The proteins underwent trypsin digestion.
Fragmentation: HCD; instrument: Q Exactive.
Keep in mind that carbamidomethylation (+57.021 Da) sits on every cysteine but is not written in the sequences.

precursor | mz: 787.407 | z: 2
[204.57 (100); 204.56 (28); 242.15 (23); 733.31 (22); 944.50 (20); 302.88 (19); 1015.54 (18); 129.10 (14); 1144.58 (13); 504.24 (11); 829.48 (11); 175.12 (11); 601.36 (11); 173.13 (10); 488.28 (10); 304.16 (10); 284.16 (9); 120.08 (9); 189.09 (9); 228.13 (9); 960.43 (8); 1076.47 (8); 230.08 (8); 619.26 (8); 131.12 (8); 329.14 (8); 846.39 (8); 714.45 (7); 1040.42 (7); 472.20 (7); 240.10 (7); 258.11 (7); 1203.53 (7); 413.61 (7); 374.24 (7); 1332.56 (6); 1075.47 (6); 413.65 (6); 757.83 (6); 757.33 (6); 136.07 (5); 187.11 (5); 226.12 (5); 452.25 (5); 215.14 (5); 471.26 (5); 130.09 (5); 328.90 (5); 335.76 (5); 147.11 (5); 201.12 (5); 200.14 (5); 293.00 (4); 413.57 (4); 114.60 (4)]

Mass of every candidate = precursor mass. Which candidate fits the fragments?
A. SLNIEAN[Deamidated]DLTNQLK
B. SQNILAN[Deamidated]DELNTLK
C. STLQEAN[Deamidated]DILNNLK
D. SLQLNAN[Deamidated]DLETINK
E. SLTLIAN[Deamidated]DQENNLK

Answer: C
Matches (b and y ions) = 2 for A, 1 for B, 10 for C, 3 for D and 4 for E.

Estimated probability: 99%
Interpreted peaks:
129.10 → y1-H2O
130.09 → y1-NH3
147.11 → y1
189.09 → b2
284.16 → b3-H2O
329.14 → int(QEA)
374.24 → y3
471.26 → y4-NH3
488.28 → y4
601.36 → y5
714.45 → y6
829.48 → y7
944.50 → y8
1015.54 → y9
1144.58 → y10